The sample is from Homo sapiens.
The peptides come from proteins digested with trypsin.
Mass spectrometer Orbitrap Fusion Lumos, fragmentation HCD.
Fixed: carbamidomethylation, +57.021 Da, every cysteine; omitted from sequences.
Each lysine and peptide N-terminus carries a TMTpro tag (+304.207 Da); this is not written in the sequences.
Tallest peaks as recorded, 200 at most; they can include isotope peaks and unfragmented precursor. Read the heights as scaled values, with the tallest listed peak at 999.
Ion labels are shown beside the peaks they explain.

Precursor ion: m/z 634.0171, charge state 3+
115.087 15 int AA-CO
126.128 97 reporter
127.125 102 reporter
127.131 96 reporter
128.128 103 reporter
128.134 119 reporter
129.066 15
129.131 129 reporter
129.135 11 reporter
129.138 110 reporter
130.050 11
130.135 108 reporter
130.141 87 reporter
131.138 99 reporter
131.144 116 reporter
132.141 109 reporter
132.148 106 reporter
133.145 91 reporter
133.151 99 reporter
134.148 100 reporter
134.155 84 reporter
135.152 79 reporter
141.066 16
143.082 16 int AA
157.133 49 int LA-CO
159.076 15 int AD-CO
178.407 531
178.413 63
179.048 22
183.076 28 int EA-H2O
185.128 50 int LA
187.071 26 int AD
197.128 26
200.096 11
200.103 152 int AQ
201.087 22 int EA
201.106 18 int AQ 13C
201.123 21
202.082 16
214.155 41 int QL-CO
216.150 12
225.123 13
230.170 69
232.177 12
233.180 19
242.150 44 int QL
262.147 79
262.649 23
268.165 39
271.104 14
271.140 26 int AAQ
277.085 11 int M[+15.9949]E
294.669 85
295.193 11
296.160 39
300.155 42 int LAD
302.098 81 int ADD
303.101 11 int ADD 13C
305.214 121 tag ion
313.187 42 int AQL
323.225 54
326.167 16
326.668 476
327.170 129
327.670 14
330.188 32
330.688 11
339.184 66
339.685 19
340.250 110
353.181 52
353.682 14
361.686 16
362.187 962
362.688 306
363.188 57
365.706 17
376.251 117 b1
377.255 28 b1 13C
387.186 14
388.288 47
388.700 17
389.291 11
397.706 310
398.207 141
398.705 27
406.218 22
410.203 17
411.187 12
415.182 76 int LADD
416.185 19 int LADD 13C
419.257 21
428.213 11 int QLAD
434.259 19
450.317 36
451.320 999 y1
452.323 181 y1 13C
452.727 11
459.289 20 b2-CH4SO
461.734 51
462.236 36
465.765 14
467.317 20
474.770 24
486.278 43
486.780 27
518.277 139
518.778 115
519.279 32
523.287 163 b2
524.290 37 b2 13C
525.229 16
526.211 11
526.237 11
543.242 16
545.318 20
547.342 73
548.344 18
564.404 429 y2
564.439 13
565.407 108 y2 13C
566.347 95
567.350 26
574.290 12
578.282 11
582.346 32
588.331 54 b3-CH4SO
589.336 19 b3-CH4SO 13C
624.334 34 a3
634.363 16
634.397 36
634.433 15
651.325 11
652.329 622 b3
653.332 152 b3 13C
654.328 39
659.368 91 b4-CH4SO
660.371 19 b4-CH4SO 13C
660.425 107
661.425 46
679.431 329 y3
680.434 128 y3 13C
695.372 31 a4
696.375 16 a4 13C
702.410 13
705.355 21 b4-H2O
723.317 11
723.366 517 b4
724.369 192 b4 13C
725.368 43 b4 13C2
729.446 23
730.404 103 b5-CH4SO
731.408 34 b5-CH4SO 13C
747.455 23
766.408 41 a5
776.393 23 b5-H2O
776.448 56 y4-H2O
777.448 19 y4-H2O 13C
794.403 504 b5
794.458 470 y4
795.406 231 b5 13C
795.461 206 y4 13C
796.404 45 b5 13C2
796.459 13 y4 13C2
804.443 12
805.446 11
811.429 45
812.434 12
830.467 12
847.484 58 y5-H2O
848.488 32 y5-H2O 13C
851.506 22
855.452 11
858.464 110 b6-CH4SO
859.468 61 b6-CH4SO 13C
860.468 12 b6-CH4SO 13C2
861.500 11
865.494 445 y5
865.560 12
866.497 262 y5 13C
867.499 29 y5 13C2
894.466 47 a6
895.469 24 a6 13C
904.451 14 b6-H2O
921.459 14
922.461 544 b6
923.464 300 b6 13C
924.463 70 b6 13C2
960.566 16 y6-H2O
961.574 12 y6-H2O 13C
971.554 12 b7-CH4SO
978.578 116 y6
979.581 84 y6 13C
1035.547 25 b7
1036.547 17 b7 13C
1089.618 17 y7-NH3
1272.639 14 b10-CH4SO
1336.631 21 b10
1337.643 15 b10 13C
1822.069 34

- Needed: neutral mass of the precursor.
  The value is 1899.029 Da, the product of (m/z − 1.00728) and 3.

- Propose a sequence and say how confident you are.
  AM[+15.9949]EAAQLADDLK - 99%

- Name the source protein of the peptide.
  E3 ubiquitin-protein ligase BRE1A (RNF20, Q5VTR2), residues 837 to 848.

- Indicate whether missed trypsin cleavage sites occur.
  Zero missed sites.